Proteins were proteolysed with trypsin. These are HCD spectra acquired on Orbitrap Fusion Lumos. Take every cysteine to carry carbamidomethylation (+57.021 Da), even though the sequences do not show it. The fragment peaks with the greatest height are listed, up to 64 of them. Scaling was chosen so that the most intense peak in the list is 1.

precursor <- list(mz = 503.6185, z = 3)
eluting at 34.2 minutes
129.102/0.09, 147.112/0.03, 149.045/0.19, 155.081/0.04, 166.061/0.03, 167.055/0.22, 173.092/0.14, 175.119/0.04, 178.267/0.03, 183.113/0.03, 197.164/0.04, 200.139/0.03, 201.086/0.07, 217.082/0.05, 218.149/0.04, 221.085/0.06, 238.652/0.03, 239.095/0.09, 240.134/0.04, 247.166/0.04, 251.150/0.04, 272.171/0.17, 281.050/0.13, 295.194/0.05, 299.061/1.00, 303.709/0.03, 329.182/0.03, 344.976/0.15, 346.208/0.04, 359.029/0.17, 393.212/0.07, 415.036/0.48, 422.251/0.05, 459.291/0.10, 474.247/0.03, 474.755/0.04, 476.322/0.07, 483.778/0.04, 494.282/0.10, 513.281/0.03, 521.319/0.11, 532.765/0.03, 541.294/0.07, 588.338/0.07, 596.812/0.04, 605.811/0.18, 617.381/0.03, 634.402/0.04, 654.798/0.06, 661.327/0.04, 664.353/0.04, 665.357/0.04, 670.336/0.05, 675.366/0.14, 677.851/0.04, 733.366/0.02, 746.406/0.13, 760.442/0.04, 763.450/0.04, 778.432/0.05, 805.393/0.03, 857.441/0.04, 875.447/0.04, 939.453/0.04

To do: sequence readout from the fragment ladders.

The precursor ion at m/z 503.6185 carries charge 3+, so its neutral mass is 1507.834 Da.

y series read C-terminus first; origin at water plus a proton (19.018):
y1 147.112: +128.094 = K
y2 218.149: +71.037 = A
y3 346.208: +128.059 = Q
y4 459.291: +113.083 = L/I
y5 588.338: +129.047 = E
y6 675.366: +87.028 = S
y7 746.406: +71.040 = A
y8 875.447: +129.041 = E
Whole peptide (MH+) minus the last y ion: 633.39 = a gap, not read here

Reading from the N-terminal end, the b series starts at a proton (1.007):
b2 251.150: +250.143 = a gap that may be H + L/I (this step gives no order)
b3 422.251: +171.101 = K(+43.01)
b4 521.319: +99.068 = V
b5 634.402: +113.083 = L/I
b6 763.450: +129.048 = E

Reading, N- to C-terminus: <gap 250.143>K[Carbamyl]VLEASELQAK (unresolved stretches are given as masses). Each L may be isoleucine.

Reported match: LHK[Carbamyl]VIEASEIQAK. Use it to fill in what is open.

- LH: calculated 250.143, observed 250.143
The whole peptide comes to 1507.836 Da, against 1507.834 measured.

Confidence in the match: very likely
Also possible: [Carbamyl]-LHKVIEASEIQAK (long shot)
Fragment annotation, assuming the first:
m/z 675.366: y6
m/z 746.406: y7
m/z 521.319: b4
m/z 459.291: y4
m/z 129.102: y1-H2O
m/z 588.338: y5
m/z 422.251: b3
m/z 875.447: y8
m/z 346.208: y3
m/z 763.450: b6
m/z 218.149: y2
m/z 251.150: b2
m/z 857.441: y8-H2O
m/z 634.402: b5
m/z 329.182: y3-NH3
m/z 147.112: y1
m/z 200.139: y2-H2O
m/z 617.381: b5-NH3